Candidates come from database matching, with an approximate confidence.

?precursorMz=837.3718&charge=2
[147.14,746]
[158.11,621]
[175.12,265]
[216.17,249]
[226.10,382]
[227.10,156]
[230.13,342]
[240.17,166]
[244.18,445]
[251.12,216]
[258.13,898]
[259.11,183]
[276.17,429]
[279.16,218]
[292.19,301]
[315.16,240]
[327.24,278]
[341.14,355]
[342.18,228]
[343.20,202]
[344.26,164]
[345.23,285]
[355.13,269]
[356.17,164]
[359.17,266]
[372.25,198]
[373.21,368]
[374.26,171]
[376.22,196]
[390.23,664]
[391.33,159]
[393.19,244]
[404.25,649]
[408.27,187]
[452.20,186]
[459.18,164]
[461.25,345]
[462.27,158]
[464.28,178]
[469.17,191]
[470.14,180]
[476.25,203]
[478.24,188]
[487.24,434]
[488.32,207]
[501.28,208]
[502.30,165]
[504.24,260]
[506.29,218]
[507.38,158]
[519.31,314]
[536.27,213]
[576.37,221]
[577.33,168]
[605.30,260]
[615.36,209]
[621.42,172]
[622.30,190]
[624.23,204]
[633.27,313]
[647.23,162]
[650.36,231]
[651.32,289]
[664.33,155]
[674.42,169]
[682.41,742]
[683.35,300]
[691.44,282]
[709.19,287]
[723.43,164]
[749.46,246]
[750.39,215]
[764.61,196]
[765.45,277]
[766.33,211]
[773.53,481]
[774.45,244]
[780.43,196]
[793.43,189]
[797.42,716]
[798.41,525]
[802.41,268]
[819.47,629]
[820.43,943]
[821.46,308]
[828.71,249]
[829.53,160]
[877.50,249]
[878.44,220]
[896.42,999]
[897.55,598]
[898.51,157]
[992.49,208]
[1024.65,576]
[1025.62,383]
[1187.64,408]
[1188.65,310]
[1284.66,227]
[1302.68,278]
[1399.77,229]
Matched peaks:
147.14  y1
276.17  y2
390.23  y3
519.31  y4
682.41  y5
797.42  y6
896.42  y7
1024.65  y8
1187.64  y9
1302.68  y10
773.53  y12^2
258.13  b3
372.25  b4
487.24  b5
650.36  b6
877.50  b8
992.49  b9
501.28  y4-H2O
664.33  y5-H2O
240.17  b3-H2O
355.13  b4-NH3
469.17  b5-H2O
633.27  b6-NH3
230.13  a3
459.18  a5
622.30  a6
1284.66  b11 or y10-H2O
828.71  prec-H2O^2
391.33  y3 13C
683.35  y5 13C
897.55  y7 13C
1025.62  y8 13C
1188.65  y9 13C
Plausible peptides:
1. GAENDYKVDYENEK: confident, 99%
Calculated mass: 1672.7217 Da; Mass error: +4.4 ppm; Intensity explained: 42%; Backbone bonds with an ion: 12 of 13; Organism: Trypanosoma brucei; Order not shown by the fragments: G1-A2

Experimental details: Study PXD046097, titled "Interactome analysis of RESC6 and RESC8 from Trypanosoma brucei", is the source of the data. Sample from Trypanosoma brucei. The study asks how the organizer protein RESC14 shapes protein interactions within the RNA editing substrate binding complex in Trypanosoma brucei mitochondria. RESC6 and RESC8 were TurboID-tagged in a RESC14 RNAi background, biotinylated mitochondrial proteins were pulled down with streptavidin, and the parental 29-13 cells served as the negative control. Conditions of this sample: strain: procyclic form 29-13; material: mitochondrial extract; extract: streptavidin pulldown of biotinylated proteins; genotype: parental (no TurboID). The proteins underwent trypsin digestion. Fragmentation by HCD; spectra measured on Orbitrap Fusion Lumos. Fragments were measured at unit resolution, so match them within 0.5 m/z.